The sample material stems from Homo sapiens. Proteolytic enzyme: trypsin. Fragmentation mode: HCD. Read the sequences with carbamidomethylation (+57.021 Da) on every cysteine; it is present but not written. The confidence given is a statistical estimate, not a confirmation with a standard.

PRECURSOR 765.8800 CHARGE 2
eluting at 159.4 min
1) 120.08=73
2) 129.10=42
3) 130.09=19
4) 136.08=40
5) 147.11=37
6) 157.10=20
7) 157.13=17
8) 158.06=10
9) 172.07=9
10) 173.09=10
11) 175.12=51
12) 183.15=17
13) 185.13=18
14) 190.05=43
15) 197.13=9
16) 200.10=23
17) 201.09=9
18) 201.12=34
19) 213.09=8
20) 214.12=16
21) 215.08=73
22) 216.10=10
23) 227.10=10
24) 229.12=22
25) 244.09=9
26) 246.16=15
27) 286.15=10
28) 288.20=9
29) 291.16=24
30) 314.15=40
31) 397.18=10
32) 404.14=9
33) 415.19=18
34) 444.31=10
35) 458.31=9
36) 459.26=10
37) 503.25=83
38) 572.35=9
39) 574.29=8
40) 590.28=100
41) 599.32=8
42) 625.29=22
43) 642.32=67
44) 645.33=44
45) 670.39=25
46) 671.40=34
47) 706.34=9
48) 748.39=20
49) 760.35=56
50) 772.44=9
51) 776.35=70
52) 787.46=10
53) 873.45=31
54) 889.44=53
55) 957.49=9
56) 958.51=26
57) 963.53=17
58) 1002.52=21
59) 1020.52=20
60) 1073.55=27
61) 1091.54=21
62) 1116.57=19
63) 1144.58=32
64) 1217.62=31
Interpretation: [Carbamyl]-GGGVTNLLWSPDGSK
Estimated probability: 99%
Other candidates: none close
PTMs: carbamylation on the N-terminus
Chemical formula: C66H103N19O23
Monoisotopic mass: 1529.7474 Da
Error: -1.3 ppm
Cleavages seen: 11 of 14
Protein match: Aladin (AAAS, Q9NRG9)
Protein's organism: Homo sapiens
Residues the ladder does not order: G1-G2, P11-D12, G13-S14
Fragment ions:
129.10	y(1)-18
130.09	y(1)-17
147.11	y(1)
157.10	internal-GV
158.06	b(2)
201.12	internal-VT
213.09	internal-PD
214.12	internal-GGV
215.08	b(3)
216.10	internal-TN
286.15	a(4)
291.16	y(3)
314.15	b(4)
397.18	b(5)-18
415.19	b(5)
503.25	y(5)
590.28	y(6)
625.29	b(7)-17
642.32	b(7)
776.35	y(7)
889.44	y(8)
1002.52	y(9)
1116.57	y(10)
1217.62	y(11)